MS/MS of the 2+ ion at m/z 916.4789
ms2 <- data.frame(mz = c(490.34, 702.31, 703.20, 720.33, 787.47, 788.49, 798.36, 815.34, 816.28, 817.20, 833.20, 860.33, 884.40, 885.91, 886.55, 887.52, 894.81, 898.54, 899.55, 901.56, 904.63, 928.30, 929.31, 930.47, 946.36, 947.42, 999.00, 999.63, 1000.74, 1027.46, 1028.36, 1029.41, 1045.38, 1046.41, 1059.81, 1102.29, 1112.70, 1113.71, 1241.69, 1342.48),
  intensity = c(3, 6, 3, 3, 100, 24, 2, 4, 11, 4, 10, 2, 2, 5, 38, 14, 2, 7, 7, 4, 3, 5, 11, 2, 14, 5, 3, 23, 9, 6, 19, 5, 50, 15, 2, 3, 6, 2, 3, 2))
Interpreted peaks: 490.34 = y4; 787.47 = y7; 886.55 = y8; 999.63 = y9; 1112.70 = y10; 1241.69 = y11; 720.33 = b6; 946.36 = b8; 1045.38 = b9; 702.31 = b6-H2O; 815.34 = b7-H2O; 816.28 = b7-NH3; 929.31 = b8-NH3; 1027.46 = b9-H2O; 788.49 = y7 isotope; 817.20 = b7-NH3 isotope; 887.52 = y8 isotope; 930.47 = b8-NH3 isotope; 947.42 = b8 isotope; 1000.74 = y9 isotope; 1046.41 = b9 isotope; 1113.71 = y10 isotope
Best candidate: EAEFNEIIVPTVDTVR, good, 90%
Modified residues: none
Elemental formula: C81H130N20O28
Intensity explained: 80%
Cleavages seen: 6 of 15
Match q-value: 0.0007

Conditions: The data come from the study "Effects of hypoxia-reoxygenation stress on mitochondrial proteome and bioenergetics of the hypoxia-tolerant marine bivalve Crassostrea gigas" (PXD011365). The sample derives from Magallana gigas. Sample details: material: gill mitochondria. Cleaved with trypsin. Peptide fragmentation: CID. Fragment masses are of low resolution, good to about 0.5 m/z.